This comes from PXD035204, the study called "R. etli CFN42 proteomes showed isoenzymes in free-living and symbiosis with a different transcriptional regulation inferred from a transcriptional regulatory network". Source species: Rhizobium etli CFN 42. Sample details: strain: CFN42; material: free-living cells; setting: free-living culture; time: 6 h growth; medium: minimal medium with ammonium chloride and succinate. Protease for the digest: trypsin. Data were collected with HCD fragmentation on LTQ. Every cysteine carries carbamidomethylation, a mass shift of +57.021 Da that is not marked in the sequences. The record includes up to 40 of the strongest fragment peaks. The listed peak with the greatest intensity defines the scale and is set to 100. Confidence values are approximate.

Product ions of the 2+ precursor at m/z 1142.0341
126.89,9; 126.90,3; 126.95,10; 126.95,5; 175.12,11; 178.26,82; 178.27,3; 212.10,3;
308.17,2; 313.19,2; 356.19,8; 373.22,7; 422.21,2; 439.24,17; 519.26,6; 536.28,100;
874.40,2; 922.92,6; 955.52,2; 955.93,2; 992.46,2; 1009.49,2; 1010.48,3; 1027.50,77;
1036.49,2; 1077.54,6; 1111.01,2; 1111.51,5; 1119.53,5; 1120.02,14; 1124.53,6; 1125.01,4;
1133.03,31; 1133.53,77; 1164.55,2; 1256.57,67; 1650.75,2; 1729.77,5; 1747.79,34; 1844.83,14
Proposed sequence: NPARPQFTDHYFTGDYPTR (prob. 90%)
PTMs: none; Calculated mass: 2282.0505 Da; Error: +1.4 ppm; Share of listed intensity explained: 58%; Cleavages seen: 7 of 18; Protein match: Amidophosphoribosyltransferase (purF, P77935); Taxon: Rhizobium etli; Observed mass: 2282.054 Da; Order taken from the database: N1-P2, A3-R4, P5-D9, Y11-D15, P17-T18
Peak identities:
y1 175.12
b2 212.10
y3-NH3 356.19
y3 373.22
b4-NH3 422.21
b4 439.24
b15++ 874.40
y15++ 922.92
b16++ 955.93
y16-NH3++ 992.46
b9-H2O 1009.49
b9-NH3 1010.48
b9 1027.50
y17++ 1036.49
parent-H2O++ 1133.03
parent-NH3++ 1133.53
b10 1164.55
y10 1256.57
b15-H2O 1729.77
b15 1747.79
y15 1844.83